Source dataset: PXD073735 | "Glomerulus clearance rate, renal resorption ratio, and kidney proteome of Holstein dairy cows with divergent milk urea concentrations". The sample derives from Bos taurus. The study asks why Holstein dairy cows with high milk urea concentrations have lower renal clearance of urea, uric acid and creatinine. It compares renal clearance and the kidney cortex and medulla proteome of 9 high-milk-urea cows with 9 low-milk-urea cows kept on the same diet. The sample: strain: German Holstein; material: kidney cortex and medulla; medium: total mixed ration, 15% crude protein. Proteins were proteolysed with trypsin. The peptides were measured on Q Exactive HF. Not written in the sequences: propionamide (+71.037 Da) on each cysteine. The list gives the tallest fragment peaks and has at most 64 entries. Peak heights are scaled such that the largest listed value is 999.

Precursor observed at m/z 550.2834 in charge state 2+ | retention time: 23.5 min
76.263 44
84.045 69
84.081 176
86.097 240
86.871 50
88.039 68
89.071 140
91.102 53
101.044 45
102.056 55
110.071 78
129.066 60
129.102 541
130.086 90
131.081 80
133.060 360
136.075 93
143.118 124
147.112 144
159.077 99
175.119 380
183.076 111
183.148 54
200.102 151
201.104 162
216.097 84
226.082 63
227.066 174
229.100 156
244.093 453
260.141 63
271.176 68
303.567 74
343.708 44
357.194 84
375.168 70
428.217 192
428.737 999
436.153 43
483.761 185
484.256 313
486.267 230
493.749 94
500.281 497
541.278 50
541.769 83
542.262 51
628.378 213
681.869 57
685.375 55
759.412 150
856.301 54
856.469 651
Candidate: DQPMKPLDR
Reliability: almost certain, 98%
Other candidates: none found
Modifications: none
Chemical formula: C46H78N14O15S
Calculated mass: 1098.5492 Da
Error: +2.8 ppm
Matched intensity: 61%
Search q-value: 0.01
Observed mass: 1098.552 Da
Peak identities: 84.045: immonium Q-17, 84.081: immonium K-17, 86.097: immonium L/I, 88.039: a1, 175.119: y1, 201.104: PM-28 internal, 216.097: a2, 226.082: b2-18, 227.066: b2-17, 229.100: PM internal, 244.093: b2, 260.141: MK internal, 357.194: PMK internal, 428.737: y7^2, 483.761: y8-18^2, 484.256: y8-17^2, 500.281: y4, 541.278: precursor-18^2, 541.769: precursor-17^2, 628.378: y5, 759.412: y6, 856.469: y7